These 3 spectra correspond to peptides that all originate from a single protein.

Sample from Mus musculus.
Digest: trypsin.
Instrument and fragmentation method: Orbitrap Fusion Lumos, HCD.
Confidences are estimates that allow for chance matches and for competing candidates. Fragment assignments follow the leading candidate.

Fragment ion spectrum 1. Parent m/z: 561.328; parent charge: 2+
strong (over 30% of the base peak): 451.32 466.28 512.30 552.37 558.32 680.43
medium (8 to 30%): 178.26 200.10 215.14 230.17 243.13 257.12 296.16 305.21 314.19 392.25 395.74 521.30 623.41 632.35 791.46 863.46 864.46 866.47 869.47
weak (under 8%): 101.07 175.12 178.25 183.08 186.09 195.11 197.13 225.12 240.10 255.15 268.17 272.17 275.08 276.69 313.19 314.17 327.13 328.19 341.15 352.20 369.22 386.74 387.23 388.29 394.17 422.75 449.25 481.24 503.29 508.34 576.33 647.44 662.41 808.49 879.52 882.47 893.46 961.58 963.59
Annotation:
ion	m/z
y1 +K(tmtpro)	451.32
y2 +T	552.37
y3 +A	623.41
y4 +G	680.43
y5 +Q	808.49
y6 +A	879.52
b2 +EL	243.13
b3 +A	314.17
y4-H2O	662.41
y5-NH3	791.46
y5-H2O++	395.74
b2-H2O	225.12
b3-H2O	296.16
b5-H2O	481.24
a2	215.14
int AQG	257.12
int LAQ	313.19
Q immonium	101.07
whole tag	305.21
Leading candidate: ELAQGATK(tmtpro)
Confidence: confident, 99%
Other contenders: n/a

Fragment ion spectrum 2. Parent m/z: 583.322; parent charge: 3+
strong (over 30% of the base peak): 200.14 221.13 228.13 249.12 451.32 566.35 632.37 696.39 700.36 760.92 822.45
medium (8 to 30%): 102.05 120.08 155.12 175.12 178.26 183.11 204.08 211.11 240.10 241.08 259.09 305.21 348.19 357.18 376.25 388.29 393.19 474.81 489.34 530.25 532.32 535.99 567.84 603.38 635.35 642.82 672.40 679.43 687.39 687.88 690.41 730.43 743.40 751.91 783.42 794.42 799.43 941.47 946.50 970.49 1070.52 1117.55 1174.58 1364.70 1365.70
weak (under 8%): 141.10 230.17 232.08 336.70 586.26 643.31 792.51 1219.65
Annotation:
ion	m/z
y1 +K(tmtpro)	451.32
y2 +D	566.35
y3 +I	679.43
y5++ +RL	474.81
y6++ +D	532.32
y7++ +A	567.84
y8++ +E	632.37
y9++ +Q	696.39
y10++ +E	760.92
b2 +NL	228.13
b3 +E	357.18
y9-H2O++	687.39
y9-NH3++	687.88
y10-H2O++	751.91
b2-NH3	211.11
a2	200.14
E immonium	102.05
whole tag	305.21
Leading candidate: NLEQEADRLIDK(tmtpro)
Confidence: confident, 99%
Other contenders: n/a

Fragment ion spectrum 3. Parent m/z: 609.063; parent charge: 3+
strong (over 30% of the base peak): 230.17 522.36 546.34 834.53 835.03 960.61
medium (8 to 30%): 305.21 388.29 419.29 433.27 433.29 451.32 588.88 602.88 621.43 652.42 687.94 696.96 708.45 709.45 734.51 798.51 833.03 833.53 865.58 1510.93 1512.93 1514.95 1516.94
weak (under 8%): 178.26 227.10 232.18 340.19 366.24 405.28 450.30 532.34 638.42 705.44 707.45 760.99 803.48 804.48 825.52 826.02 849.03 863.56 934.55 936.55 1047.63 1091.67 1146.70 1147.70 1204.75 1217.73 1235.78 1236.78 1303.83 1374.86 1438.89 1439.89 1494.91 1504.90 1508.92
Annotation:
ion	m/z
y1 +K(tmtpro)	451.32
y2 +A	522.36
y3 +V	621.43
y4 +I	734.51
y5 +E	863.56
y6 +P	960.61
y7++ +K(tmtpro)	696.96
b1 +(tmtpro)-Q	433.27
b2 +K(tmtpro)	865.58
b2++	433.29
b4 +PE	1091.67
b4++	546.34
b5 +I	1204.75
b5++	602.88
b6 +V	1303.83
b6++	652.42
b7 +A	1374.86
b7++	687.94
a1	405.28
int PEI	340.19
whole tag	305.21
Leading candidate: (tmtpro)-QK(tmtpro)PEIVAK(tmtpro)
Confidence: confident, 99%
Other contenders: n/a

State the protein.
Laminin subunit alpha-2 (Lama2, Q60675).